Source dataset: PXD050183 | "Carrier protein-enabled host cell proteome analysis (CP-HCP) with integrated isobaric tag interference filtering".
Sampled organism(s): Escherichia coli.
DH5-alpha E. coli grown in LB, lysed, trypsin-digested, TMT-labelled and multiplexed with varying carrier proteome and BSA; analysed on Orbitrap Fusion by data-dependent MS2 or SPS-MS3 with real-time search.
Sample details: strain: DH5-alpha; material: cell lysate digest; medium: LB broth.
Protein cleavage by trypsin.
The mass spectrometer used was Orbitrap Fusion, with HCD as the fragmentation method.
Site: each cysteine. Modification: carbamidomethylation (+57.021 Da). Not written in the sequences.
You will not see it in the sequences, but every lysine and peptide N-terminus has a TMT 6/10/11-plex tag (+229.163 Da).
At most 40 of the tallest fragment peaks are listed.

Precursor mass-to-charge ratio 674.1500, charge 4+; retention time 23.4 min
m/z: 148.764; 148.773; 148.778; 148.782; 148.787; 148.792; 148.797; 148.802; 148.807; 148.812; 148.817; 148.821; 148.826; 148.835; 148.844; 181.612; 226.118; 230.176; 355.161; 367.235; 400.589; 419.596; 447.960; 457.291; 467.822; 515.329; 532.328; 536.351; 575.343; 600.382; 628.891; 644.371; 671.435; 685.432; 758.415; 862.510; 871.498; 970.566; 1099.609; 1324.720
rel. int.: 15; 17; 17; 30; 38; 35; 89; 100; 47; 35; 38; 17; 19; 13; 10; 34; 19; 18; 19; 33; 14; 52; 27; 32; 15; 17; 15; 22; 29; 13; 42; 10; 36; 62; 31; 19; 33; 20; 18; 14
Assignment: HPIKHQGLPQEVLNENLLR
Conf.: 99%
Other contenders: none close
Modified residues: only the fixed ones
Calculated monoisotopic mass: 2692.5542 Da
Precursor mass error: +6.2 ppm
Explained intensity: 45%
Bonds covered: 12 of 18
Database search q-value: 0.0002
Source protein: Alpha-S1-casein (CSN1S1, P02662)
Residues the ladder does not order: P2-K4, P9-Q10, N16-R19
What each peak is: 685.43 b(8)++, 419.60 b(7)+++, 628.89 b(7)++, 367.24 b(1)+, 871.50 y(7)+, 457.29 b(8)+++, 758.42 y(6)+, 575.34 b(11)+++, 536.35 b(5)++, 970.57 y(8)+, 226.12 int(PQ), 862.51 b(11)++, 355.16 int(PQE), 1099.61 y(9)+, 515.33 y(4)+, 467.82 b(4)++, 532.33 b(10)+++, 1324.72 y(11)+, 400.59 b(6)+++, 600.38 b(6)++, 644.37 y(5)+